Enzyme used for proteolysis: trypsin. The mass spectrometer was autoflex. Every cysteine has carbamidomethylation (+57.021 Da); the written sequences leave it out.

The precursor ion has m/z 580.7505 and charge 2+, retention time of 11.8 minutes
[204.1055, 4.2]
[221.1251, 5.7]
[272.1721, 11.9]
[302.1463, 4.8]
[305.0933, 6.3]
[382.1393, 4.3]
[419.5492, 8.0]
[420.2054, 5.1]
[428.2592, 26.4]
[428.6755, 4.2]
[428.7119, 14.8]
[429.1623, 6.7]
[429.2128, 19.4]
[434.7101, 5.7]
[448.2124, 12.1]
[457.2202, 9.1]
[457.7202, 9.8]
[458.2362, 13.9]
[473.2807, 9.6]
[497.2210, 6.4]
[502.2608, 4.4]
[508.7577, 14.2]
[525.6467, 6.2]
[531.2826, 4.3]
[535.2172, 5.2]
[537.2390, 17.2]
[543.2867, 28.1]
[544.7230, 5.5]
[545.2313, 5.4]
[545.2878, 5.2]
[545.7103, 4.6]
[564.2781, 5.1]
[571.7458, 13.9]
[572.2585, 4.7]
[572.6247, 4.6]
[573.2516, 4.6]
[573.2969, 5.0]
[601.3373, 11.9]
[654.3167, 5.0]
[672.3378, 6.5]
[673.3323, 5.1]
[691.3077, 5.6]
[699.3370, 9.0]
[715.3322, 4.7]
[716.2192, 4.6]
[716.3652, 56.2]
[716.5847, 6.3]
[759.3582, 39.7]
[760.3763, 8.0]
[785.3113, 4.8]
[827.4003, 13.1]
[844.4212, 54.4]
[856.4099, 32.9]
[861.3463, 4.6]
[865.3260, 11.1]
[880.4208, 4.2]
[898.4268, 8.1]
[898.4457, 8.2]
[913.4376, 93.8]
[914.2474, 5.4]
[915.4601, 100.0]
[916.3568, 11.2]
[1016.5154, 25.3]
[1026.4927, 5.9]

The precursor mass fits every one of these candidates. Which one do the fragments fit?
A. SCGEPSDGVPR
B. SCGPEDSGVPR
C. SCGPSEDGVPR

Answer: C

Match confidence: very high
Peaks accounted for: 272.17 (y(2)) | 428.26 (y(4)) | 543.29 (y(5)) | 672.34 (y(6)) | 759.36 (y(7)) | 856.41 (y(8)) | 428.71 (y(8) 2+) | 913.44 (y(9)) | 457.22 (y(9) 2+) | 537.24 (y(10) 2+) | 305.09 (b(3)) | 654.32 (y(6)-H2O) | 420.21 (y(8)-NH3 2+) | 448.21 (y(9)-H2O 2+) | 571.75 (precursor-H2O 2+) | 429.16 (PSED internal) | 457.72 (y(9) 2+ isotope)